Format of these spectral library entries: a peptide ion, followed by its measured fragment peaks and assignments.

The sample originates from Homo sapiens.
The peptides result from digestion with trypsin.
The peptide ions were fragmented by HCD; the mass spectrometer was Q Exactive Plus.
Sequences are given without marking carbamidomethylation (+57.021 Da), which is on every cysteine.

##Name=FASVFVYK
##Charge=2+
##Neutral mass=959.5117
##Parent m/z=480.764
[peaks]
#1 102.055 ... 1%
#2 103.054 ... 2%
#3 110.071 ... 8%
#4 120.081 ... 100% [imm. F]
#5 129.102 ... 17% [y1-H2O]
#6 130.065 ... 1%
#7 130.086 ... 6% [y1-NH3]
#8 136.076 ... 8% [imm. Y]
#9 141.102 ... 2%
#10 143.118 ... 2%
#11 147.113 ... 11% [y1]
#12 159.092 ... 2%
#13 159.112 ... 3% [int SV-CO]
#14 169.133 ... 1%
#15 173.129 ... 2%
#16 175.087 ... 1%
#17 175.119 ... 6%
#18 177.102 ... 2%
#19 183.149 ... 1%
#20 185.164 ... 3%
#21 187.107 ... 4% [int SV]
#22 191.118 ... 23% [a2]
#23 199.180 ... 2%
#24 201.123 ... 1%
#25 211.144 ... 1%
#26 219.113 ... 9% [b2]
#27 219.148 ... 3% [int VF-CO]
#28 226.155 ... 1%
#29 233.165 ... 1%
#30 235.144 ... 1%
#31 240.134 ... 3% [int ASV-H2O]
#32 244.165 ... 4%
#33 247.144 ... 4% [int VF]
#34 258.143 ... 2% [int ASV]
#35 267.149 ... 4%
#36 288.134 ... 2% [b3-H2O]
#37 289.157 ... 2%
#38 292.165 ... 2% [y2-H2O]
#39 295.144 ... 2%
#40 306.154 ... 1%
#41 310.176 ... 14% [y2]
#42 316.166 ... 2% [int SVF-H2O]
#43 333.191 ... 1%
#44 334.176 ... 13% [int SVF]
#45 346.212 ... 1% [int VFV]
#46 377.218 ... 1%
#47 387.202 ... 2% [b4-H2O]
#48 405.206 ... 2%
#49 405.251 ... 1%
#50 409.244 ... 5% [y3]
#51 415.232 ... 2%
#52 433.245 ... 4% [int SVFV]
#53 448.250 ... 1%
#54 495.302 ... 1%
#55 556.313 ... 6% [y4]
#56 568.345 ... 4%
#57 618.354 ... 1%
#58 644.363 ... 1%
#59 655.376 ... 1% [y5]
#60 656.407 ... 2%
#61 722.426 ... 2%
#62 742.412 ... 11% [y6]
#63 795.432 ... 1% [y7-H2O]
#64 813.451 ... 6% [y7]
Reliability: confident, 99%

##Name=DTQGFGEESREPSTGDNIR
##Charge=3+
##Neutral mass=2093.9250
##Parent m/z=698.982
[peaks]
#1 101.071 ... 27% [imm. Q]
#2 102.055 ... 13% [imm. E]
#3 110.071 ... 33%
#4 120.081 ... 16% [imm. F]
#5 129.066 ... 8%
#6 129.102 ... 40%
#7 130.086 ... 14%
#8 136.076 ... 11%
#9 144.065 ... 17%
#10 147.112 ... 19%
#11 159.092 ... 16%
#12 169.133 ... 55%
#13 171.076 ... 9%
#14 175.119 ... 47% [y1]
#15 187.071 ... 18% [int GE]
#16 189.087 ... 25% [a2]
#17 197.128 ... 63%
#18 199.071 ... 28% [b2-H2O]
#19 201.124 ... 11%
#20 212.103 ... 13% [int TQ-H2O]
#21 216.098 ... 10%
#22 217.082 ... 20% [b2]
#23 229.118 ... 11%
#24 230.114 ... 11% [int TQ]
#25 252.109 ... 15%
#26 271.104 ... 9%
#27 296.197 ... 10%
#28 327.130 ... 13% [b3-H2O]
#29 402.163 ... 15% [b4]
#30 402.246 ... 24% [y3]
#31 575.282 ... 9%
#32 616.304 ... 28% [y11++]
#33 620.957 ... 12%
#34 621.285 ... 18%
#35 634.320 ... 10%
#36 640.823 ... 14%
#37 649.333 ... 42%
#38 680.308 ... 11%
#39 680.825 ... 18% [y12++]
#40 681.339 ... 19%
#41 689.304 ... 22%
#42 724.299 ... 11%
#43 745.344 ... 15% [y13++]
#44 762.370 ... 9% [y7]
#45 763.356 ... 12%
#46 773.857 ... 83% [y14++]
#47 840.321 ... 12%
#48 847.392 ... 34% [y15++]
#49 859.425 ... 29% [y8]
#50 875.902 ... 100% [y16++]
#51 879.384 ... 12%
#52 907.364 ... 11%
#53 931.423 ... 17% [y17-NH3++]
#54 939.927 ... 18% [y17++]
#55 971.345 ... 11%
#56 980.433 ... 13%
#57 1036.413 ... 14%
#58 1046.556 ... 14%
#59 1100.401 ... 12%
#60 1134.473 ... 9%
#61 1135.480 ... 24%
#62 1160.594 ... 11%
#63 1166.512 ... 18%
#64 1199.475 ... 25%
Reliability: confident, 99%